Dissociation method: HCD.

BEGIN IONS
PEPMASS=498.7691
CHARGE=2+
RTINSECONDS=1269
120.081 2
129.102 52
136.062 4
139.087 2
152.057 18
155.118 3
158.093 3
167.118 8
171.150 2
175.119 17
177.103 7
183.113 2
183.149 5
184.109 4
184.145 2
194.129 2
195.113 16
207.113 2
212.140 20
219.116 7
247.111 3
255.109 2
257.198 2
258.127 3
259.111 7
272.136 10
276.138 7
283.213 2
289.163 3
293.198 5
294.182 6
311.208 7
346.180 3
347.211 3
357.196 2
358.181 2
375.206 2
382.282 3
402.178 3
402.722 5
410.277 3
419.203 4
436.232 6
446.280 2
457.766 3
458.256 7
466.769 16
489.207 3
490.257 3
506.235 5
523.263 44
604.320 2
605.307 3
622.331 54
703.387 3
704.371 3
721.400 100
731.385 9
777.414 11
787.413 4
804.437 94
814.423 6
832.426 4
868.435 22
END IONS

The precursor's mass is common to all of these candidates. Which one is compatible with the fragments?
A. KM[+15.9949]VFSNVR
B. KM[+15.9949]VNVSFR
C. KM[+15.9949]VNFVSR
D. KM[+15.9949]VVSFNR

D = KM[+15.9949]VVSFNR.

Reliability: almost certain, 99%
Matched peaks: 721.400 (y6) | 804.437 (y7-CH4SO) | 622.331 (y5) | 523.263 (y4) | 868.435 (y7) | 212.140 (b2-CH4SO) | 175.119 (y1) | 466.769 (parent-CH4SO++) | 272.136 (y2-NH3) | 276.138 (b2) | 311.208 (b3-CH4SO) | 259.111 (b2-NH3) | 219.116 (int M[+15.9949]V-CO) | 436.232 (y3) | 506.235 (y4-NH3) | 419.203 (y3-NH3) | 704.371 (y6-NH3) | 605.307 (y5-NH3) | 158.093 (y1-NH3) | 289.163 (y2) | 346.180 (b6-NH3++) | 247.111 (int M[+15.9949]V) | 410.277 (b4-CH4SO) | 703.387 (y6-H2O) | 258.127 (b2-H2O) | 490.257 (parent-NH3++) | 347.211 (a3) | 120.081 (imm. F) | 358.181 (b3-NH3) | 375.206 (b3) | 604.320 (y5-H2O) | 357.196 (b3-H2O)